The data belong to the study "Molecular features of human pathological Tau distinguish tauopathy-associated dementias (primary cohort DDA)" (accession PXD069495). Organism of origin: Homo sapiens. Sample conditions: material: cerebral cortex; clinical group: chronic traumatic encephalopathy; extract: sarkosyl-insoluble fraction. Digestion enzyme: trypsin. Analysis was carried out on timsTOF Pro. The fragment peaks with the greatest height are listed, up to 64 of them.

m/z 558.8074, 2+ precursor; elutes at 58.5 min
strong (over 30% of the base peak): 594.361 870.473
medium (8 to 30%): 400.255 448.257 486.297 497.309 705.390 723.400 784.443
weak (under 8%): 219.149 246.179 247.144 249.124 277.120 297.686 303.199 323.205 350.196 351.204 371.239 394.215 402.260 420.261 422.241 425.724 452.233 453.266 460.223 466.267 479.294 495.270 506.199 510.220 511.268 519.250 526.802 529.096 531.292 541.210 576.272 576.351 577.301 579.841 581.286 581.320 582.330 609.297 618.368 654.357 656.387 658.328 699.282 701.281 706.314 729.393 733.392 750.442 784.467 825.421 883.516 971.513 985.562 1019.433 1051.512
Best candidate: FVFEPPPGVK - 99%
Chemical formula: C56H81N11O13; Calculated monoisotopic mass: 1115.6015 Da; Mass error: -1.1 ppm; Share of listed intensity explained: 62%; Bond coverage: 7 of 9; Source protein: Cytoplasmic dynein 1 heavy chain 1 (DYNC1H1, Q14204); Protein positions: 4145-4154; Organism: Homo sapiens; Measured neutral mass: 1115.600 Da; Termini: one end was not made by the enzyme; Order not shown by the fragments: F1-V2, V9-K10
Fragment matches: y(6) = 594.361 | y(8) = 870.473 | y(5) = 497.309 | y(4) = 400.255 | y(7) = 723.400 | y(7)-H2O = 705.390 | int. PPPGV = 448.257 | int. FE-CO = 249.124 | b(2) = 247.144 | y(6) 2+ = 297.686 | a(2) = 219.149 | b(3) = 394.215 | int. FE = 277.120 | int. PPGV = 351.204 | y(3) = 303.199 | y(2) = 246.179